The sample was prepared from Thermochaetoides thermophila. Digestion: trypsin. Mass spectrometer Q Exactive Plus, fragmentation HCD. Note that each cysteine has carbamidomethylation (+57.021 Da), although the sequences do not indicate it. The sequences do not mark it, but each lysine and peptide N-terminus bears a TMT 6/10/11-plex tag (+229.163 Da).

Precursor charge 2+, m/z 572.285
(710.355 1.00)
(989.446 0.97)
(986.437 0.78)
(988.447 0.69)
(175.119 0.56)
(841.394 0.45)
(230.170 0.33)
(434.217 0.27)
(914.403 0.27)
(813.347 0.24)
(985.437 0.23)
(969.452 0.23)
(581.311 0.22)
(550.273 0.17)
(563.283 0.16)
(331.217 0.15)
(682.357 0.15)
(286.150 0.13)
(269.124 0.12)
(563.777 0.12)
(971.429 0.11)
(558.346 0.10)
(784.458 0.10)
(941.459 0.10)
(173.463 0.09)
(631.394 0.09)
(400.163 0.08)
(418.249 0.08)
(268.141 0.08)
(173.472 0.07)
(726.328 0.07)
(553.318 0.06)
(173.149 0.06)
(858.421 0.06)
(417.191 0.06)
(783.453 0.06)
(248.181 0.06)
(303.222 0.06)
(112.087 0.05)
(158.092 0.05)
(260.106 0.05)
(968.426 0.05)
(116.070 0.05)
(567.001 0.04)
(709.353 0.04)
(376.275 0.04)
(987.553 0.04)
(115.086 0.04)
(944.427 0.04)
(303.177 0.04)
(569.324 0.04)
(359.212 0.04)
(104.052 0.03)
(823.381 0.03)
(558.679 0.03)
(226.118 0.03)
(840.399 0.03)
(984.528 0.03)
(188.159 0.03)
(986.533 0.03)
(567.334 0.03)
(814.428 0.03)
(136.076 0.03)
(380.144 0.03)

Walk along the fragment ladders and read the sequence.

The precursor sits at m/z 572.285 with charge 2+, so the neutral mass is 1142.555 Da.

The y ladder begins at 19.018 (water plus a proton) and is read from the C-terminus:
y1 175.119: +156.101 = R
y2 303.177: +128.058 = Q
y3 434.217: +131.040 = M
y5 726.328: +292.111 = possibly E + Y
y6 813.347: +87.019 = S
Mass difference, last y ion to MH+: 330.22 = T with the terminal +229.16

b series, read from the N-terminus, beginning at a proton (1.007):
b1 331.217: +330.210 = T with the terminal +229.16
b2 418.249: +87.032 = S
b3 581.311: +163.062 = Y
b4 710.355: +129.044 = E
b5 841.394: +131.039 = M
b6 969.452: +128.058 = Q
MH+ - H2O - last b ion: 156.10 = R

We match the spectrum to TSYEMQR, calculated mass 1142.559 Da.

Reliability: confident
Peak annotations: {"imm. M": 104.052, "imm. R-NH3": 112.087, "imm. Y": 136.076, "y1-NH3": 158.092, "y1": 175.119, "tag ion": 230.170, "internal MQ": 260.106, "y2-NH3": 286.150, "y2": 303.177, "a1": 303.222, "b1": 331.217, "internal SYE": 380.144, "y3-NH3": 417.191, "b2": 418.249, "y3": 434.217, "a3": 553.318, "prec-H2O^2": 563.283, "prec-NH3^2": 563.777, "b3": 581.311, "a4": 682.357, "b4": 710.355, "y5": 726.328, "y6": 813.347, "b5-H2O": 823.381, "b5": 841.394, "a6": 941.459, "b6": 969.452}